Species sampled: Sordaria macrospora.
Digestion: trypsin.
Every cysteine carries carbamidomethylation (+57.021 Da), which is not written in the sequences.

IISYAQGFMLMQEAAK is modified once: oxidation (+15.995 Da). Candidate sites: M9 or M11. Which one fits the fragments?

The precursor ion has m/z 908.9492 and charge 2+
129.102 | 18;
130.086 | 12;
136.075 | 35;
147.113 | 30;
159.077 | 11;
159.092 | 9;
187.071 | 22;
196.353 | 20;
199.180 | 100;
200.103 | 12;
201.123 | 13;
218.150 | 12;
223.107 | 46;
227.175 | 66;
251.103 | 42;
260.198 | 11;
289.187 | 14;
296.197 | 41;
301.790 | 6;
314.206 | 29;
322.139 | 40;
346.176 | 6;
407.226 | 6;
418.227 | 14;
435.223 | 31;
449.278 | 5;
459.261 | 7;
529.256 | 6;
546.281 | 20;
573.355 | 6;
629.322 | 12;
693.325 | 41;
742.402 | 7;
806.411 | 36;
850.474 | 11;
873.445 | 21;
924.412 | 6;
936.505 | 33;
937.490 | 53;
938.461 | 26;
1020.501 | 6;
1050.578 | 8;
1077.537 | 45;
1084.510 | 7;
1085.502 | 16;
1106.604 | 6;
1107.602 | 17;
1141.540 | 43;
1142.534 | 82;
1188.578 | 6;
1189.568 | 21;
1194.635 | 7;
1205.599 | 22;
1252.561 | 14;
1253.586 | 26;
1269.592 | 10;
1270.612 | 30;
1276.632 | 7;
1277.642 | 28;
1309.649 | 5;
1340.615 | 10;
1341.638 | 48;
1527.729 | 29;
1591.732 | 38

Result: site M11, IISYAQGFMLM[Oxidation]QEAAK. Supporting ion data: y6 at 693.325 and y7 at 806.411. Fit: M11, not M9.

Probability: 99%
Annotated peaks: 129.102 [y1-H2O], 130.086 [y1-NH3], 136.075 [imm. Y], 147.113 [y1], 199.180 [a2], 201.123 [y2-NH3], 218.150 [y2], 227.175 [b2], 289.187 [y3], 296.197 [b3-H2O], 314.206 [b3], 322.139 [int. SYA], 418.227 [y4], 435.223 [int. ISYA], 459.261 [b4-H2O], 529.256 [y5-NH3], 546.281 [y5], 629.322 [y6-CH4SO], 693.325 [y6], 806.411 [y7], 873.445 [y8-CH4SO], 1077.537 [y10-CH4SO], 1084.510 [y9], 1141.540 [y10], 1205.599 [y11-CH4SO], 1252.561 [y11-NH3], 1253.586 [b11-H2O], 1269.592 [y11], 1276.632 [y12-CH4SO], 1340.615 [y12]